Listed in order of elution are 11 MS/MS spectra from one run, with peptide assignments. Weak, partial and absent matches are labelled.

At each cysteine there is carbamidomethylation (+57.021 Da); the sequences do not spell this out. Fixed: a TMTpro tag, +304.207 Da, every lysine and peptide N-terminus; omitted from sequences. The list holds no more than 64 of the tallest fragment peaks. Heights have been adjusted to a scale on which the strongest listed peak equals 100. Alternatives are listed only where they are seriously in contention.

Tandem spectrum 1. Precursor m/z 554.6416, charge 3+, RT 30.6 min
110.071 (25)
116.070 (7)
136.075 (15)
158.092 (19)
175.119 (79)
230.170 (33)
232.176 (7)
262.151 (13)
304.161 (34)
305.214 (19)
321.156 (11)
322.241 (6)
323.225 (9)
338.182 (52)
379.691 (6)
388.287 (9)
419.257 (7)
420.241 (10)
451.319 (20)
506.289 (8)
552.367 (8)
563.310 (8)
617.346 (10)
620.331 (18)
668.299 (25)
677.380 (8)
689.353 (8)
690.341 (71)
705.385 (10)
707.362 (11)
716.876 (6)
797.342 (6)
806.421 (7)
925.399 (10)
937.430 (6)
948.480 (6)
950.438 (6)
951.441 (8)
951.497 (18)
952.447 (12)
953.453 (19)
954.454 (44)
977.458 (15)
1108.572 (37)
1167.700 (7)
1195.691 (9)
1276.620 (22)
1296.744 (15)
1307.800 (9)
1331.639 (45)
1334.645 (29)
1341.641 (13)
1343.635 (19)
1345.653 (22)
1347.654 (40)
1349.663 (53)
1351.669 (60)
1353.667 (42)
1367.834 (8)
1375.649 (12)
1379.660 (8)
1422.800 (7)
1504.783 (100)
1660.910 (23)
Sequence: KQESNEYR
P(correct): 99%
Modified residues: only the fixed ones | Protein's organism: Mus musculus | Termini: one end was not made by the enzyme
Assignments: y1 at 175.12, y2 at 338.18, y5 at 668.30, y6 at 797.34, y7 at 925.40, b5 at 1195.69, y1-NH3 at 158.09, y2-NH3 at 321.16, a5 at 1167.70, imm(Y) at 136.08, intact tag at 305.21

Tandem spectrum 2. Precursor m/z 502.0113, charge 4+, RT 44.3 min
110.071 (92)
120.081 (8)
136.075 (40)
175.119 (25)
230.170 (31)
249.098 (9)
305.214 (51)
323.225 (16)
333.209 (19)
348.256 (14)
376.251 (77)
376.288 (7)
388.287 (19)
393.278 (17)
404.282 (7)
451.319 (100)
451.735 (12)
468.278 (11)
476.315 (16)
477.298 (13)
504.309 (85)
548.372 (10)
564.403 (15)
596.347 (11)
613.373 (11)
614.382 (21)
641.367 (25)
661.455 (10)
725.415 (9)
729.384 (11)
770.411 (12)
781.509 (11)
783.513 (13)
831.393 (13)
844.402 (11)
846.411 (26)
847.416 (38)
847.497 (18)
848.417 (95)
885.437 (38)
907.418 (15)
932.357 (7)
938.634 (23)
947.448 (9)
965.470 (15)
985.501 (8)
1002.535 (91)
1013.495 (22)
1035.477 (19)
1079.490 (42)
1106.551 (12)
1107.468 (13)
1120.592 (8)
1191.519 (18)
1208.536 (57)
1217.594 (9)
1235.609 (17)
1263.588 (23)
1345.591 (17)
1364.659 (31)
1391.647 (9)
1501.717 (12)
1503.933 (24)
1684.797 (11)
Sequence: AQHEDQVEQYK with a sodium ion in place of a proton (+21.982 Da); the site is not settled
P(correct): 90%
Protein's organism: Mus musculus
Assignments: y1 at 451.32, y2 at 614.38, y6 at 1120.59, y7 at 1235.61, y8 at 1364.66, y9 at 1501.72, b1 at 376.25, b2 at 504.31, b3 at 641.37, b4 at 770.41, b5 at 885.44, b6 at 1013.50, b8 at 1263.59, b9 at 1391.65, y3-NH3 at 725.42, a1 at 348.26, a2 at 476.32, a3 at 613.37, a6 at 985.50, imm(H) at 110.07, imm(Y) at 136.08, intact tag at 305.21

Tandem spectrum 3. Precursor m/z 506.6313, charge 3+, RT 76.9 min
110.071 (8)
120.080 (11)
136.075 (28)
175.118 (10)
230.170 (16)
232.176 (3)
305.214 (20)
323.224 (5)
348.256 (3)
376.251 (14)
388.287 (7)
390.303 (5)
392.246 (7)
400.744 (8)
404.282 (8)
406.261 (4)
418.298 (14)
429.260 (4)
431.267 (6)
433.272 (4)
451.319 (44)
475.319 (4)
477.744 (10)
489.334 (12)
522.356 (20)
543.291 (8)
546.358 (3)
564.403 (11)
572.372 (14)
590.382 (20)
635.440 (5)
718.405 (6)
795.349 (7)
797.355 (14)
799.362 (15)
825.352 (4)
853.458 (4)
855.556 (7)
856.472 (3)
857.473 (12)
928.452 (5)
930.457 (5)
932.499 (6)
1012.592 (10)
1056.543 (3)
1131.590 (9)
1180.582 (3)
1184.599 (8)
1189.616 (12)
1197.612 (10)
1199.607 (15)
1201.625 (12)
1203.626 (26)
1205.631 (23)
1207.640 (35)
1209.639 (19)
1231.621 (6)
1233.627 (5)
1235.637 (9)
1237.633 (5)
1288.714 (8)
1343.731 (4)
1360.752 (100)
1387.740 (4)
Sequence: LGGGEVDLK + a sodium ion in place of a proton (+21.982 Da) (site open)
P(correct): 40%
Assignments: y1 at 451.32, y2 at 564.40, y4++ at 400.74, b1 at 418.30, b2 at 475.32, b5 at 718.41, a1 at 390.30, intact tag at 305.21

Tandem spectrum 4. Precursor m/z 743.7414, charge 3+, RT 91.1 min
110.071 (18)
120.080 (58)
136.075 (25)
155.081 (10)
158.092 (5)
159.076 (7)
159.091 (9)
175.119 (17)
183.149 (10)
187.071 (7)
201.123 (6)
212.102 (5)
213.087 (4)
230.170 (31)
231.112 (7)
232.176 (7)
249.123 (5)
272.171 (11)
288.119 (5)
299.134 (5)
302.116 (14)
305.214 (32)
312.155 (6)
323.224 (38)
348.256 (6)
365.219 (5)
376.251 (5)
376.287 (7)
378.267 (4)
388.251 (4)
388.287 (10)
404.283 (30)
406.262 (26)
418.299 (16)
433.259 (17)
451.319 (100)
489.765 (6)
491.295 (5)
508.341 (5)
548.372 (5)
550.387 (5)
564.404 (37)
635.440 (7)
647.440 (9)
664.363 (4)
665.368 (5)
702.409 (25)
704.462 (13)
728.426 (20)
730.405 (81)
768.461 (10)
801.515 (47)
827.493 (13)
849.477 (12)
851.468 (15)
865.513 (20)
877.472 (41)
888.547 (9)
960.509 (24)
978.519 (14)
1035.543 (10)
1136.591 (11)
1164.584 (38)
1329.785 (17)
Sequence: VTN(-17.03)GAFTGEISPGM(+15.99)IK
P(correct): 60%
Other candidates: VTN(-17.03)GAFTGEISP(+15.99)GMIK (15%)
Assignments under the best match: y1 at 451.32, y2 at 564.40, y4 at 768.46, y5 at 865.51, y5++ at 433.26, b1 at 404.28, b5 at 730.41, b6 at 877.47, b7 at 978.52, b8 at 1035.54, b9 at 1164.58, y3-CH4SO at 647.44, y4-CH4SO at 704.46, y5-CH4SO at 801.52, y6-CH4SO at 888.55, b7-H2O at 960.51, a1 at 376.29, a5 at 702.41, a6 at 849.48, a9 at 1136.59, PG internal at 155.08, TG internal at 159.08, GE internal at 187.07, IS internal at 201.12, FT-H2O internal at 231.11, FT internal at 249.12, TGE internal at 288.12, PGM(+15.99) internal at 302.12, imm(F) at 120.08, intact tag at 305.21

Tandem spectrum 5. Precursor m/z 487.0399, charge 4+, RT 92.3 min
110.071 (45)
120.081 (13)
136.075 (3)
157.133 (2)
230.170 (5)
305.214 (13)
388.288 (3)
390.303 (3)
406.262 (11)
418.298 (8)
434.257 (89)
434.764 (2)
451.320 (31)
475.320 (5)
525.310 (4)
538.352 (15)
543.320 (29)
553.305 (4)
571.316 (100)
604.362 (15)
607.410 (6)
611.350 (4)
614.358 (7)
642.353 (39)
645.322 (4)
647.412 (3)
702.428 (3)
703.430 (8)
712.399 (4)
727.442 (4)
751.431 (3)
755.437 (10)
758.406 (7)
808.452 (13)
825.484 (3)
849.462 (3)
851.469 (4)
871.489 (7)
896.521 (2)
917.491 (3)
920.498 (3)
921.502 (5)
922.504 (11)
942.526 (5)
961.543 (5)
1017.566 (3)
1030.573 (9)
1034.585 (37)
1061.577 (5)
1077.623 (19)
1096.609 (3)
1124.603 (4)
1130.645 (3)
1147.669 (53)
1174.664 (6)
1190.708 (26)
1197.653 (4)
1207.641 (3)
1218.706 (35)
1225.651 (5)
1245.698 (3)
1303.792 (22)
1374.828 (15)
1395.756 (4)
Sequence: no peptide assigned

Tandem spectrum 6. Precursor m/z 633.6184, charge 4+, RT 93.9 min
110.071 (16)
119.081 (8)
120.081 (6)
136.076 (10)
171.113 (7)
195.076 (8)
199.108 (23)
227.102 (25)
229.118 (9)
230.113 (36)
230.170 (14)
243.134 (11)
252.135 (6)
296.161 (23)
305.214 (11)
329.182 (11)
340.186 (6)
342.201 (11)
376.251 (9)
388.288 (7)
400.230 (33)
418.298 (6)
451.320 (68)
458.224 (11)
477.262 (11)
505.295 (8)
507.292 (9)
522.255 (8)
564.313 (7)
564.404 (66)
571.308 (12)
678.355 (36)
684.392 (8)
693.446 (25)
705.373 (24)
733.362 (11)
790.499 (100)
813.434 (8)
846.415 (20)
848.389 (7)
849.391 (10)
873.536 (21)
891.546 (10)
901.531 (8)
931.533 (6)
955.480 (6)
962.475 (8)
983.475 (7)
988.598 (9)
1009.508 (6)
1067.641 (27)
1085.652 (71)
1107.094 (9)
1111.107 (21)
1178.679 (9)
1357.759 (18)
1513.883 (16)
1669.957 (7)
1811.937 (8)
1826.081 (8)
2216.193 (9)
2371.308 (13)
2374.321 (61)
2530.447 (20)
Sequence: GDLDISIPKPEGDLK, carrying a sodium ion in place of a proton (+21.982 Da) at an undetermined site
P(correct): 40%
Assignments: y1 at 451.32, y2 at 564.40, y8 at 1513.88, y8+++ at 505.30, b2 at 477.26, b4 at 705.37, intact tag at 305.21

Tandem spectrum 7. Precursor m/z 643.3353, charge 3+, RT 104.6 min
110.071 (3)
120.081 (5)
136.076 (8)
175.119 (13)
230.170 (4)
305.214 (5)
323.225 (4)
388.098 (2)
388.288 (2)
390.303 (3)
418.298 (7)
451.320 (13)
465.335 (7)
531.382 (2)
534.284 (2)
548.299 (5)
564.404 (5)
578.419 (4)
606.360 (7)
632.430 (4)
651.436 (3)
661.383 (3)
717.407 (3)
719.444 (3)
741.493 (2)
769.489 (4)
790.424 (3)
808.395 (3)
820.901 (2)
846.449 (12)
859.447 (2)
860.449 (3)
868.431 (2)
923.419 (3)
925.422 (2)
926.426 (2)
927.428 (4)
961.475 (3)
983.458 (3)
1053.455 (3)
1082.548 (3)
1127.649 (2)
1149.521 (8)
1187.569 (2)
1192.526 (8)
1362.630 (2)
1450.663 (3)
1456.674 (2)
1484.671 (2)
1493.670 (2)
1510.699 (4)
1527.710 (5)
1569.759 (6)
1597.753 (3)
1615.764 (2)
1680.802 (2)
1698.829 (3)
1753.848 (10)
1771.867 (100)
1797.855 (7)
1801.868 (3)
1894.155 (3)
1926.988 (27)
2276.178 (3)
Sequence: IMGIPEDEQMGLLR and a sodium ion in place of a proton (+21.982 Da), position not fixed by the fragments
P(correct): 90%
Protein's organism: Mus musculus
Assignments: y1 at 175.12, y6 at 717.41, y7 at 846.45, y8 at 961.48, y13 at 1510.70, b1 at 418.30, b3 at 606.36, b4 at 719.44, b7 at 1082.55, b11 at 1527.71, y10-NH3 at 1192.53, y12-NH3 at 1362.63, y13-NH3 at 1493.67, a1 at 390.30, intact tag at 305.21

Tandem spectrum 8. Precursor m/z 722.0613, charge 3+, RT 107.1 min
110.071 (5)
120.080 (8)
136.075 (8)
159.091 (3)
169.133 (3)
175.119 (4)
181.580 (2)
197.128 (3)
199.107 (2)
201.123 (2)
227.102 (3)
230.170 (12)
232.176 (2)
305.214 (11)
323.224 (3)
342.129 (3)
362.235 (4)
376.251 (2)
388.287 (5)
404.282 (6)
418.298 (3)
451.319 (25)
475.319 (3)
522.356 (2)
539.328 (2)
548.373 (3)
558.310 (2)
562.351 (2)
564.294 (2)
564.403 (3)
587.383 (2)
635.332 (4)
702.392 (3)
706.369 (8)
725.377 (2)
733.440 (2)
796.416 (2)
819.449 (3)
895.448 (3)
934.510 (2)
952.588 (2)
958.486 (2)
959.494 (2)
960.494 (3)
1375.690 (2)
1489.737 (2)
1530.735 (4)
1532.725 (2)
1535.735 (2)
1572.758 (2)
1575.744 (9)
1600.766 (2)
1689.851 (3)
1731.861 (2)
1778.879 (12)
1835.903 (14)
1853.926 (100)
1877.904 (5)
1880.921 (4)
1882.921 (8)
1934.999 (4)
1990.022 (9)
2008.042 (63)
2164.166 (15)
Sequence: GISLNMEQWSQLK plus a sodium ion in place of a proton (+21.982 Da), site not determined
P(correct): 40%
Assignments: y1 at 451.32, y2 at 564.40, y8 at 1375.69, y9 at 1489.74, y11 at 1689.85, b1 at 362.24, b2 at 475.32, b3 at 562.35, b11 at 1600.77, prec at 2164.17, imm(W) at 159.09, intact tag at 305.21

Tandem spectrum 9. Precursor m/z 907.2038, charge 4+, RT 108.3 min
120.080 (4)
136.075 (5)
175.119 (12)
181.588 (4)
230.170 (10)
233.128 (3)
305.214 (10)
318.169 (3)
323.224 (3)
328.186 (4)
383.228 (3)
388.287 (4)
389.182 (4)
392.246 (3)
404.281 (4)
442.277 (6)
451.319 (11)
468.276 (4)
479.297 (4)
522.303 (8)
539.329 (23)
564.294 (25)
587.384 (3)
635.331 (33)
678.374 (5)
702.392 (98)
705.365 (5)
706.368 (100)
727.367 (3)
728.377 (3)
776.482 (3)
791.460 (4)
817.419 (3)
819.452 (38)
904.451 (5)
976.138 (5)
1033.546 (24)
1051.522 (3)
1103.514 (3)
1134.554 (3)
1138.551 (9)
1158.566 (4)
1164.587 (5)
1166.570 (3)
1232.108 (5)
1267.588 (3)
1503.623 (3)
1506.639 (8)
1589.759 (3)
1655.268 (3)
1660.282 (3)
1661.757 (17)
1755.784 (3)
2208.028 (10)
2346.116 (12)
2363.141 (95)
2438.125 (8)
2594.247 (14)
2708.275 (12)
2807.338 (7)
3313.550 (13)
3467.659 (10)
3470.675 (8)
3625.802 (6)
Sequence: SGDAAIVDMVPGKPMCVESFSDYPPLGR with a sodium ion in place of a proton (+21.982 Da); the site is not settled
P(correct): 90%
Protein's organism: Mus musculus
Assignments: y1 at 175.12, y4 at 442.28, y5 at 539.33, y6 at 702.39, y7 at 817.42, y8 at 904.45, y9 at 1051.52, y10 at 1138.55, y18 at 2363.14, y21 at 2708.28, y22 at 2807.34, b1 at 392.25, b3 at 564.29, b4 at 635.33, b5 at 706.37, b6 at 819.45, b8 at 1033.55, b9 at 1164.59, y5-NH3 at 522.30, y18-NH3 at 2346.12, a5 at 678.37, a6 at 791.46, prec at 3625.80, IVD internal at 328.19, PGK internal at 587.38, imm(F) at 120.08, imm(Y) at 136.08, intact tag at 305.21

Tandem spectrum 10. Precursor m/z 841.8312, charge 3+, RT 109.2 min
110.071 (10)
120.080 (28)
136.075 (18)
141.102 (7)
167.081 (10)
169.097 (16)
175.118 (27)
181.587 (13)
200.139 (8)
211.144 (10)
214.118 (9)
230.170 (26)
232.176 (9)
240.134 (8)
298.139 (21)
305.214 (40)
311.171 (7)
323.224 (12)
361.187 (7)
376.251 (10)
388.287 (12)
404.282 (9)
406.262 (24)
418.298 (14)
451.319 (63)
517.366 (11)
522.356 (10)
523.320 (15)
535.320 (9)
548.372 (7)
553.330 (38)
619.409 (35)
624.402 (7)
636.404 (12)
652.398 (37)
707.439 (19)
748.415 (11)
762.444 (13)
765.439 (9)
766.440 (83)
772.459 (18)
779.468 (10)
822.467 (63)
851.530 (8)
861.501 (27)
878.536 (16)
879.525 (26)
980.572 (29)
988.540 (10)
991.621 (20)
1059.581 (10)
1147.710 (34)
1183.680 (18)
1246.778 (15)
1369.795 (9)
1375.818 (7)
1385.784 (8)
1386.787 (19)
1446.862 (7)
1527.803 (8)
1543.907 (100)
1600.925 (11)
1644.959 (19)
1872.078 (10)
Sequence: QSHLQAGVSKLNEAK with an M+1 precursor
P(correct): 30%
Other candidates: GKMRTYWLLGEQK with an M+1 precursor (20%)
Assignments under the best match: y1 at 451.32, y2 at 522.36, y4 at 765.44, y5 at 878.54, b10 at 1644.96, b11++ at 879.53, b12 at 1872.08, y4-NH3 at 748.42, y5-NH3 at 861.50, imm(H) at 110.07, intact tag at 305.21, y4 isotope at 766.44

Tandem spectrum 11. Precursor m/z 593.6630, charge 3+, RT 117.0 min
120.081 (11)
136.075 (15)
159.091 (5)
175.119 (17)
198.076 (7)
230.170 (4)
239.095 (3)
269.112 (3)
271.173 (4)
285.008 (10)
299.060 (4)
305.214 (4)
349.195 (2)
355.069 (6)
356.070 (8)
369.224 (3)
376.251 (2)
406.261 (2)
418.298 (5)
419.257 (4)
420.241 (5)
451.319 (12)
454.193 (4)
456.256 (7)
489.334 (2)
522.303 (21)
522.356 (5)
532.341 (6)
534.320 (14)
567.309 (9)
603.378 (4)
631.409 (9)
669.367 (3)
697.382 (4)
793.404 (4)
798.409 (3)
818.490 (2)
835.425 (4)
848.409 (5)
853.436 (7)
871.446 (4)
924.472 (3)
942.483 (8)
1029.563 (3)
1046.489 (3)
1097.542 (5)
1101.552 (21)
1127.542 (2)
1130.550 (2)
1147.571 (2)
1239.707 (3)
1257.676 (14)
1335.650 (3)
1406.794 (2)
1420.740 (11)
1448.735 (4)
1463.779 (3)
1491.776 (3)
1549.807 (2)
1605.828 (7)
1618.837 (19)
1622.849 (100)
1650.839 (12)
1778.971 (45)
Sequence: ALNLGYALDYALR + a sodium ion in place of a proton (+21.982 Da) (site open)
P(correct): 90%
Protein's organism: Mus musculus
Assignments: y1 at 175.12, y4 at 522.30, b1 at 376.25, b2 at 489.33, b3 at 603.38, b9 at 1257.68, b10 at 1420.74, b11 at 1491.78, y2-NH3 at 271.17, y9-NH3 at 1046.49, a11 at 1463.78, prec at 1778.97, imm(Y) at 136.08, intact tag at 305.21

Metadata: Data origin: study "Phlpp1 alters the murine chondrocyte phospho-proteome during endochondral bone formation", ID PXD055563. Organism: Mus musculus. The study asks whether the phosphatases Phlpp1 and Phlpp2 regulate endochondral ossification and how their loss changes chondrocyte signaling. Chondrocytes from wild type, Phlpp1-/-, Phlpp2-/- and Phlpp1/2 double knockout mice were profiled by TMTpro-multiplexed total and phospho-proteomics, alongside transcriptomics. Recorded for this sample: material: chondrocytes; extract: total protein (unenriched); fraction: 04. Enzyme: trypsin. Instrument used: Orbitrap Fusion Lumos.